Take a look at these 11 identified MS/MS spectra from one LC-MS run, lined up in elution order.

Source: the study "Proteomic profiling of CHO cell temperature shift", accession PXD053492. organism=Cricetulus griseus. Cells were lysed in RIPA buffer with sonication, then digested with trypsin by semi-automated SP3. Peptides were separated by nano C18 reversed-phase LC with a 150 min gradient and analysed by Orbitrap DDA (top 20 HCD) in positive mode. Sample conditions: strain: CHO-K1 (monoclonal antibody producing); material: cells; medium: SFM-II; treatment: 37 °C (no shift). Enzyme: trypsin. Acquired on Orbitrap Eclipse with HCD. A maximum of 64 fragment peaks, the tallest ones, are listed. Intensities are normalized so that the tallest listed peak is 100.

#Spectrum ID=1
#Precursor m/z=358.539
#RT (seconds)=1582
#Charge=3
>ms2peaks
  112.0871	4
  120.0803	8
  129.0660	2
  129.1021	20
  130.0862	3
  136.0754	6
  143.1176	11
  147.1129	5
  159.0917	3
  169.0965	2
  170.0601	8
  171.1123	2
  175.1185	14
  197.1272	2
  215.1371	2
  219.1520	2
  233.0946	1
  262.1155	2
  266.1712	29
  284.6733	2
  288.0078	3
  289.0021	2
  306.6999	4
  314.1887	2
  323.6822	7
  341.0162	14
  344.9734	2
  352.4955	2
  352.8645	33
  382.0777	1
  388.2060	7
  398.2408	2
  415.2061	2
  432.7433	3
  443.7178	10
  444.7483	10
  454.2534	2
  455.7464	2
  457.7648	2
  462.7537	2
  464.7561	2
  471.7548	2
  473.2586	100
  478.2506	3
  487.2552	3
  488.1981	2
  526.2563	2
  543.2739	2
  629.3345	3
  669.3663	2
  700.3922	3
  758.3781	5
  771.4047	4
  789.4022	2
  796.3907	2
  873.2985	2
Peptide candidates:
1. KGIEDSLRR, very high
Theoretical neutral mass: 1072.5989 Da | Bonds covered: 6 of 8
Fragment assignments: y1 = 175.12; y4^2 = 266.17; y5^2 = 323.68; y6^2 = 388.21; y7^2 = 444.75; y8^2 = 473.26; b5 = 543.27; y5-NH3 = 629.33; y6-NH3 = 758.38; b2-NH3 = 169.10; parent-NH3^3 = 352.86; int GI-CO = 143.12; int GI = 171.11; R-NH3 immonium = 112.09

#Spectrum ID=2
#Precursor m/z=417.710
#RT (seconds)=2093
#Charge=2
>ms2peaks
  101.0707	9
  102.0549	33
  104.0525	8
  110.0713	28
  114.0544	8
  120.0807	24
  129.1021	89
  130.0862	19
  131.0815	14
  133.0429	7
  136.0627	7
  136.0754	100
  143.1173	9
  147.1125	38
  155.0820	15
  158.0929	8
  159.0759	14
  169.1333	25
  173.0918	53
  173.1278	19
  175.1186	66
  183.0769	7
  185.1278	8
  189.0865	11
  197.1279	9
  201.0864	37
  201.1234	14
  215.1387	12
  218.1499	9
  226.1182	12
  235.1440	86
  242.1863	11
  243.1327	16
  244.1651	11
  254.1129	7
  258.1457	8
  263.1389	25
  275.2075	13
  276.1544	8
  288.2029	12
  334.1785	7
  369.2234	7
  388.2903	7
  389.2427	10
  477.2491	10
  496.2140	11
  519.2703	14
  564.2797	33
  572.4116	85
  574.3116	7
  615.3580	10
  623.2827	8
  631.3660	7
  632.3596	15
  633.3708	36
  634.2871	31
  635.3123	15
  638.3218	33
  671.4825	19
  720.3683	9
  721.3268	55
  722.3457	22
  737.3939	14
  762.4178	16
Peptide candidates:
1. LSDC[+57.0215]LAR, high
Theoretical neutral mass: 833.4065 Da | Bonds covered: 4 of 6
Fragment assignments: y1 = 175.12; y4 = 519.27; y6 = 721.33; b2 = 201.12; y1-NH3 = 158.09; a2 = 173.13; C(cam) immonium = 133.04

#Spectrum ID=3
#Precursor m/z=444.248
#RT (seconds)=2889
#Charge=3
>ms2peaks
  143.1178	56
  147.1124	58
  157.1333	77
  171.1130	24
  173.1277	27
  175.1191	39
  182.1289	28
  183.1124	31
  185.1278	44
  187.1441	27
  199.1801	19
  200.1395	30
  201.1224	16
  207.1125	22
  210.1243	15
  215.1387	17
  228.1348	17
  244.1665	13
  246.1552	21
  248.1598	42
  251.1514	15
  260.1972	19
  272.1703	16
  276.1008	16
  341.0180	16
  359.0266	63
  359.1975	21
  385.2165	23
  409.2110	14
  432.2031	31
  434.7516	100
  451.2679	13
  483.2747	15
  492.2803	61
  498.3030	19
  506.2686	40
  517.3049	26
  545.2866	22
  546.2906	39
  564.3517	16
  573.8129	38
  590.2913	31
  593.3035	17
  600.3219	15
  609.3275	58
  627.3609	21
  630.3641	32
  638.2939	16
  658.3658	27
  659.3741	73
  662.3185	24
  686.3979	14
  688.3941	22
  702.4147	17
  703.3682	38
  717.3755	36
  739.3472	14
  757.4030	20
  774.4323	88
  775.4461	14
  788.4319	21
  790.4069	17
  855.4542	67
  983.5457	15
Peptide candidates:
1. LAYKDLEIHTK, very high
Theoretical neutral mass: 1329.7293 Da | Bonds covered: 8 of 10
Fragment assignments: y1 = 147.11; y2 = 248.16; y3 = 385.22; y4 = 498.30; y7 = 855.45; y8 = 983.55; y8^2 = 492.28; y9^2 = 573.81; y10^2 = 609.33; b2 = 185.13; y8-H2O^2 = 483.27; y10-H2O^2 = 600.32; a2 = 157.13

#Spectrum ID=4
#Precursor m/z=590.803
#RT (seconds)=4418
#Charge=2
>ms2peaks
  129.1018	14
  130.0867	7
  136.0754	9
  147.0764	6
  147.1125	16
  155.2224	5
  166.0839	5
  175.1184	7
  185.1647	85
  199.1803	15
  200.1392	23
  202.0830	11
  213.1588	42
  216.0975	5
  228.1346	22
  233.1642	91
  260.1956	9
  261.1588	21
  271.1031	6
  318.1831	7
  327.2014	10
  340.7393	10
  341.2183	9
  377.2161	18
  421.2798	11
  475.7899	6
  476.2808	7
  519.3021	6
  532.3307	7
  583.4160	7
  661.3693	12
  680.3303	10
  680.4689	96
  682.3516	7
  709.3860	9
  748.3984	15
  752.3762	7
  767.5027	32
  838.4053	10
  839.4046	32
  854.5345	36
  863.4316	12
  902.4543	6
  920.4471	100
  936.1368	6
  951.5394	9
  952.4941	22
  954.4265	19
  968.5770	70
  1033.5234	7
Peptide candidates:
1. FLGDSAAGMAIK, very high
Theoretical neutral mass: 1179.5958 Da | Bonds covered: 8 of 11
Fragment assignments: y1 = 147.11; y2 = 260.20; y5 = 519.30; y7 = 661.37; y8 = 748.40; y9 = 863.43; y10 = 920.45; y11 = 1033.52; b2 = 261.16; b3 = 318.18; y1-H2O = 129.10; y1-NH3 = 130.09; a2 = 233.16
Likely co-fragmented peptide: VLNSSPPLIIK [z=2] - b2 = 213.16; b3 = 327.20; y5 = 583.42; y6 = 680.47; y7 = 767.50; y8 = 854.53; y9 = 968.58

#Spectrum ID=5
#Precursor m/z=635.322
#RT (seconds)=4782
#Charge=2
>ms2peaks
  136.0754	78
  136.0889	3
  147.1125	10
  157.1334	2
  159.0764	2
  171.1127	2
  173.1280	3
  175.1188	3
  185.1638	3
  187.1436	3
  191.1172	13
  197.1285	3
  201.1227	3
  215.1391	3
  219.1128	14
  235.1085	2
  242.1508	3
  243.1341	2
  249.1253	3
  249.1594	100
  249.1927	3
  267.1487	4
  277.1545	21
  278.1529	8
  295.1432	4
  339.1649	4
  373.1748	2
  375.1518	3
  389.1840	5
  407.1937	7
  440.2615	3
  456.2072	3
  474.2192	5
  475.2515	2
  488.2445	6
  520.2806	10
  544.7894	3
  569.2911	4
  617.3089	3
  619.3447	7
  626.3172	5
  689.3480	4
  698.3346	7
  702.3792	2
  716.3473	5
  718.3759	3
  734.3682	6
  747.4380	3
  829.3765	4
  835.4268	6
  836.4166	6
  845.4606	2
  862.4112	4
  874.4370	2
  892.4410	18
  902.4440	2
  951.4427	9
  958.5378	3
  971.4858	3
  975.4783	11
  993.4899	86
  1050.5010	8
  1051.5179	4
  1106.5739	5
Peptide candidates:
1. YITGTDVLEMK, very high
Theoretical neutral mass: 1268.6322 Da | Bonds covered: 10 of 10
Fragment assignments: y1 = 147.11; y2 = 278.15; y3 = 407.19; y4 = 520.28; y5 = 619.34; y6 = 734.37; y7 = 835.43; y8 = 892.44; y9 = 993.49; y10 = 1106.57; b2 = 277.15; y3-H2O = 389.18; y8-H2O = 874.44; y9-H2O = 975.48; y9-H2O^2 = 488.24; y10-H2O^2 = 544.79; a2 = 249.16; parent-H2O^2 = 626.32; int TG = 159.08; int IT-CO = 187.14; int IT-H2O = 197.13; int IT = 215.14; int LE = 243.13; int TGTD = 375.15; Y immonium = 136.08

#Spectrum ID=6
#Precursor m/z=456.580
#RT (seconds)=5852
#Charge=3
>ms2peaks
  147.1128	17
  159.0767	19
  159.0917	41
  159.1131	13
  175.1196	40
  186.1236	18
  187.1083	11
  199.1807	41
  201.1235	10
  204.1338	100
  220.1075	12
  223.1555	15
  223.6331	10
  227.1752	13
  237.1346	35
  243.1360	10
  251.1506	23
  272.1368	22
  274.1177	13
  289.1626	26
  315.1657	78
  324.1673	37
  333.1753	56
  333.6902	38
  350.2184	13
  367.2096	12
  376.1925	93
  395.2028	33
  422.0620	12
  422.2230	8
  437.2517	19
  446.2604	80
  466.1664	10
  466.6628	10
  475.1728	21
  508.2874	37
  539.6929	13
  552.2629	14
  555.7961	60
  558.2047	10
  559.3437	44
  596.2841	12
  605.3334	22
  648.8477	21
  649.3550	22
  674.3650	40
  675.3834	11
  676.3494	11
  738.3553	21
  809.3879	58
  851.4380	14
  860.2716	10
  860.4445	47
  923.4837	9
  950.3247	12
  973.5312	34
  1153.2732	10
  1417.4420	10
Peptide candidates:
1. ASVHLWDLLEGK, very high
Theoretical neutral mass: 1366.7245 Da | Bonds covered: 11 of 11
Fragment assignments: y1 = 147.11; y2 = 204.13; y3 = 333.18; y4 = 446.26; y4^2 = 223.63; y5 = 559.34; y6 = 674.37; y7 = 860.44; y8 = 973.53; y9^2 = 555.80; y10^2 = 605.33; y11^2 = 648.85; b2 = 159.08; b4 = 395.20; b5 = 508.29; b7 = 809.39; y2-H2O = 186.12; y2-NH3 = 187.11; y3-H2O = 315.17; b6-H2O = 676.35; a4 = 367.21; int LL-CO = 199.18; int HL-CO = 223.16; int LL = 227.18; int VH = 237.13; int HL = 251.15; int SVH = 324.17; int VHL = 350.22; int SVHL = 437.25; W immonium = 159.09; y11^2 M+1 = 649.36

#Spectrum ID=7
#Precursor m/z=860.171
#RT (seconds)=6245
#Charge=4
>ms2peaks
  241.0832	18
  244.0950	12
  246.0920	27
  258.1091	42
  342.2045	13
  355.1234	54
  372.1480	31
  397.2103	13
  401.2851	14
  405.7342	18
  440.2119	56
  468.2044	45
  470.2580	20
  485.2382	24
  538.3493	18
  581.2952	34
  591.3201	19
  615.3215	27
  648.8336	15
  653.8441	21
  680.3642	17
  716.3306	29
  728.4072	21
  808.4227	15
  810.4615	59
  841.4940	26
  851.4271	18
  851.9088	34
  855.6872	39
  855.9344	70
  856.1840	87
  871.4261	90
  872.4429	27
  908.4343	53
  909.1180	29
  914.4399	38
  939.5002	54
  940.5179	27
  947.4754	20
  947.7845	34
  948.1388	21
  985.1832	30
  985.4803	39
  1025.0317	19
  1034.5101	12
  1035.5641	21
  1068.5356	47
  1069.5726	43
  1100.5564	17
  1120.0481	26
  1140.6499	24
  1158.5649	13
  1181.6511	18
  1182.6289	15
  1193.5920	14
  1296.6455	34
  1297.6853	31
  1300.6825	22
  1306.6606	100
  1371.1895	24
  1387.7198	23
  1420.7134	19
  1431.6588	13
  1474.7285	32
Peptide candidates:
1. QENILVEPEADEQRDYVIDLEEGSQHLIR, very high
Theoretical neutral mass: 3436.6747 Da | Bonds covered: 15 of 28
Fragment assignments: y3 = 401.29; y4 = 538.35; y7 = 810.46; y7^2 = 405.73; y8 = 939.50; y8^2 = 470.26; y9 = 1068.54; y10^2 = 591.32; y11 = 1296.65; y11^2 = 648.83; y18^2 = 1100.56; y20^2 = 1193.59; y22^3 = 871.43; y23^3 = 914.44; y24^2 = 1420.71; y24^3 = 947.48; b2 = 258.11; b3 = 372.15; b4 = 485.24; b2-NH3 = 241.08; b3-NH3 = 355.12; b4-NH3 = 468.20; b5-NH3 = 581.30; b6-NH3 = 680.36; b7-H2O = 808.42; b9-H2O = 1034.51; b19-H2O^2 = 1120.05; parent-H2O^4 = 855.69; parent-NH3^4 = 855.93; int EN = 244.10; int LVE = 342.20; parent-NH3^4 M+1 = 856.18

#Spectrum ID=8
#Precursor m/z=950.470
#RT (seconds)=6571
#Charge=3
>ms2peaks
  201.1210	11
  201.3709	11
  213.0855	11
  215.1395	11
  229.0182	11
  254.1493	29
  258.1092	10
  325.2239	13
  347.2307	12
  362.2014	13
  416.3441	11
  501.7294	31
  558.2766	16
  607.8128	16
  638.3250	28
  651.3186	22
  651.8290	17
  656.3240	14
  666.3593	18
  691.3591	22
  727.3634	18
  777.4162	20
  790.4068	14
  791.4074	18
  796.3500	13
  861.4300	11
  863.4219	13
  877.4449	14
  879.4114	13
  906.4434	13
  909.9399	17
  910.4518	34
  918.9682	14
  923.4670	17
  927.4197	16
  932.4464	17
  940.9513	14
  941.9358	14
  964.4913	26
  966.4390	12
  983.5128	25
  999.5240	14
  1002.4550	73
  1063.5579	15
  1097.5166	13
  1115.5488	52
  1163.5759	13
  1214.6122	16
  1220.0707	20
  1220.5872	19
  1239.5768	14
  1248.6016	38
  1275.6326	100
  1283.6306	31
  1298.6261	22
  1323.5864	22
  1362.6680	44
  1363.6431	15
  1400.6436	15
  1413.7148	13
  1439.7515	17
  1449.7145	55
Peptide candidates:
1. APGETSAISMGIVSVSSPDVSSVSELTNK, high
2. PAGETSAISMGIVSVSSPDVSSVSELTNK, very low
Two adjacent residues could be the other way round.
Theoretical neutral mass: 2848.4012 Da | Bonds covered: 11 of 28
Fragment assignments for the leading candidate: y3 = 362.20; y6 = 691.36; y9 = 964.49; y10 = 1063.56; y12 = 1275.63; y12^2 = 638.33; y13 = 1362.67; y14 = 1449.71; b8 = 727.36; b11 = 1002.46; b12 = 1115.55; b13 = 1214.61; b10-H2O = 927.42; b12-H2O = 1097.52; b14-H2O = 1283.63; int IS = 201.12; int PD = 213.09; int LT = 215.14

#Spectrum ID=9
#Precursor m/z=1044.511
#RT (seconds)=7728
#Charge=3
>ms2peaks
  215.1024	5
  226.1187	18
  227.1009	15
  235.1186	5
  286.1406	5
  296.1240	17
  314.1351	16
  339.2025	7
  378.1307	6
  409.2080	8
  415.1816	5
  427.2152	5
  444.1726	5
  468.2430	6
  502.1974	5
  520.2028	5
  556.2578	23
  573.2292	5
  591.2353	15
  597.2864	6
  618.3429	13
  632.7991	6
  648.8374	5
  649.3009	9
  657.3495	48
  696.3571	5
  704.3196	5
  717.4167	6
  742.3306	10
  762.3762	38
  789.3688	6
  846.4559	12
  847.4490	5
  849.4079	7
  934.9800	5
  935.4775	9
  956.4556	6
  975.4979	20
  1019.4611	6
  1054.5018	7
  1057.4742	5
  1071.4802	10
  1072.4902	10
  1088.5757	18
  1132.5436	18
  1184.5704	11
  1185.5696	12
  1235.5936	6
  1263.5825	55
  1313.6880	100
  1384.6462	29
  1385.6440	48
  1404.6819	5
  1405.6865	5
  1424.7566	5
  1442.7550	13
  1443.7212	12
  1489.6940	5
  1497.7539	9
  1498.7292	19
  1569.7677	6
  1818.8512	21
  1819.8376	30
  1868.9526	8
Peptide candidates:
1. DVAEPHIPC[+57.0215]LMPESLEPQIEEVSEAALK, very high
Theoretical neutral mass: 3130.5203 Da | Bonds covered: 16 of 27
Fragment assignments: y6 = 618.34; y7 = 717.42; y8 = 846.46; y9 = 975.50; y10 = 1088.58; y12 = 1313.69; y12^2 = 657.35; y13 = 1442.76; y17 = 1868.95; y17^2 = 934.98; y21^2 = 1185.57; b2 = 215.10; b3 = 286.14; b4 = 415.18; b6 = 649.30; b7 = 762.38; b9 = 1019.46; b10 = 1132.54; b11 = 1263.58; b13 = 1489.69; b16 = 1818.85; y12-NH3^2 = 648.84; a11 = 1235.59; int PQ = 226.12; int EP = 227.10; int PH = 235.12; int PES-H2O = 296.12; int PES = 314.14; int PQI = 339.20; int PESL = 427.22; int LEPQ = 468.24; int PESLE = 556.26; int PQIEE = 597.29; int PQIEEV = 696.36; y17^2 M+1 = 935.48
Likely co-fragmented peptide: AAFDDAIAELDTLSEESYK [z=2] - b5 = 520.20; b7 = 704.32; y8 = 956.46; y9 = 1071.48; y10 = 1184.57; y12 = 1384.65

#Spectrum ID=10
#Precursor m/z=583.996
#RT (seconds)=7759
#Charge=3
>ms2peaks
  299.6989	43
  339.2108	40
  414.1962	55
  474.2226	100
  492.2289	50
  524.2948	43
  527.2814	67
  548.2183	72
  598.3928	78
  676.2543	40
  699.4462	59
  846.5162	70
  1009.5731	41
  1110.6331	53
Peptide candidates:
1. AGADVIITYFTPQLLK, high
Theoretical neutral mass: 1748.9713 Da | Bonds covered: 7 of 15
Fragment assignments: y5 = 598.39; y5^2 = 299.70; y6 = 699.45; y7 = 846.52; y8 = 1009.57; y9 = 1110.63; b5 = 414.20; b6 = 527.28

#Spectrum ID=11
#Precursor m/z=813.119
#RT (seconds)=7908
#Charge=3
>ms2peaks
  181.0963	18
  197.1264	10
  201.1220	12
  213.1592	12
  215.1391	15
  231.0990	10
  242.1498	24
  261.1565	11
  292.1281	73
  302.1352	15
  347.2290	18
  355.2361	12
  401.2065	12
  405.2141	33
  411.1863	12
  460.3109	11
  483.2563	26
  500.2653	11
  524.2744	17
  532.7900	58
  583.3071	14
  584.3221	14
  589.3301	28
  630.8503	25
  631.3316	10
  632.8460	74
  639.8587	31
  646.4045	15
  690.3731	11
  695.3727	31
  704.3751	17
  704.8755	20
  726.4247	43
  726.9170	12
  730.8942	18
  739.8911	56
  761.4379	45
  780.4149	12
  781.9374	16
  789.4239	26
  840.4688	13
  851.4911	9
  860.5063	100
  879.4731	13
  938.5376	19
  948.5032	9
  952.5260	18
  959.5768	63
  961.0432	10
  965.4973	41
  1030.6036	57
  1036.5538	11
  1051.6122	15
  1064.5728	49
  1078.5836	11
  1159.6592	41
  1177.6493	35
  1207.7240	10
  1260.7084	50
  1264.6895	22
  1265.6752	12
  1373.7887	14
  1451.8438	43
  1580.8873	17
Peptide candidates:
1. TKVHAELADVLTEAVVDSVLSIK, very high
Theoretical neutral mass: 2436.3476 Da | Bonds covered: 11 of 22
Fragment assignments: y3 = 347.23; y4 = 460.31; y6 = 646.40; y7 = 761.44; y8 = 860.51; y9 = 959.58; y10 = 1030.60; y11 = 1159.66; y12 = 1260.71; y12^2 = 630.85; y13 = 1373.79; b9 = 965.50; b9^2 = 483.26; b10 = 1064.57; b10^2 = 532.79; b11 = 1177.65; b11^2 = 589.33; b12^2 = 639.86; b13^2 = 704.38; b14^2 = 739.89; b15^2 = 789.42; b10-NH3^2 = 524.27; b12-NH3^2 = 631.33; b13-H2O^2 = 695.37; b14-H2O^2 = 730.89; b15-H2O^2 = 780.41; int LT-H2O = 197.13; int LS = 201.12; int VL = 213.16; int LT = 215.14; int TE = 231.10; int TEA = 302.14; b13^2 M+1 = 704.88